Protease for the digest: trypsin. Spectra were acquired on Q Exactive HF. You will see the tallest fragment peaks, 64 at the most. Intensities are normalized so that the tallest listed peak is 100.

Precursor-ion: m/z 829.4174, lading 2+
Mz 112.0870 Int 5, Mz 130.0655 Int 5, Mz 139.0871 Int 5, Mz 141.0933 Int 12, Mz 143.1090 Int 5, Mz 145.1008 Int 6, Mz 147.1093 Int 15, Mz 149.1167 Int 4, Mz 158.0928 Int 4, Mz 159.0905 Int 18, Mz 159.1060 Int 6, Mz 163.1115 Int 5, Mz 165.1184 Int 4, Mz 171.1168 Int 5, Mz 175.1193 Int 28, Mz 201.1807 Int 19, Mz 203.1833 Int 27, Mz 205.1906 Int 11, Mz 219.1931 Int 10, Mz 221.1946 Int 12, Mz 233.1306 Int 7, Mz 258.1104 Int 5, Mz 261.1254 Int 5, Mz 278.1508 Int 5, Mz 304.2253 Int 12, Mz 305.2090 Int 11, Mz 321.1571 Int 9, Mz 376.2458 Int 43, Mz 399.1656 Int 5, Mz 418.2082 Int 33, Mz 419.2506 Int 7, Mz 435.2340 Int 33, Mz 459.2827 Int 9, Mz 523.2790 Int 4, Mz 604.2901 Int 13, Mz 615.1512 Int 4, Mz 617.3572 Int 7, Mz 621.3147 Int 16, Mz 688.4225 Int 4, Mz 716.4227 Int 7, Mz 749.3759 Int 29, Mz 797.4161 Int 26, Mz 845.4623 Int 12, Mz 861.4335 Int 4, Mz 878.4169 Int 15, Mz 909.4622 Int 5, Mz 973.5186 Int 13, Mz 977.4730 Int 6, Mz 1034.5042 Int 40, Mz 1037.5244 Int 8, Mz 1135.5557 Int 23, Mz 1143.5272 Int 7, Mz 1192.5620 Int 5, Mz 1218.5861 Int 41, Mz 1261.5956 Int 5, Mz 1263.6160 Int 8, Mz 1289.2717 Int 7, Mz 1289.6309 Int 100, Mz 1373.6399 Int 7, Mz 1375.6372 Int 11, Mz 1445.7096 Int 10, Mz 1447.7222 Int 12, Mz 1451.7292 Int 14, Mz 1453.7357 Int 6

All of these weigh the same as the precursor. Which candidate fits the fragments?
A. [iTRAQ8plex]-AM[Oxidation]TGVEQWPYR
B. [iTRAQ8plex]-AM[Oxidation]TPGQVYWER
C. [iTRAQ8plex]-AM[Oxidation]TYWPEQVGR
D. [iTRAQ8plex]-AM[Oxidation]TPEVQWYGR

Option A: [iTRAQ8plex]-AM[Oxidation]TGVEQWPYR. Counting the matched b and y ions gives 12 for A, 5 for B, 5 for C and 6 for D.

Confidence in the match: 0.99
Ion assignments: imm. R-NH3 (112.0870) | y1-NH3 (158.0928) | imm. W (159.0905) | y1 (175.1193) | y2-NH3 (321.1571) | b1 (376.2458) | y3-NH3 (418.2082) | y3 (435.2340) | b2 (523.2790) | y4-NH3 (604.2901) | b4-CH4SO (617.3572) | y4 (621.3147) | b5-CH4SO (716.4227) | y5 (749.3759) | precursor-CH4SO++ (797.4161) | b6-CH4SO (845.4623) | y6 (878.4169) | b6 (909.4622) | b7-CH4SO (973.5186) | y7 (977.4730) | y8 (1034.5042) | b7 (1037.5244) | y9 (1135.5557) | y10-CH4SO (1218.5861)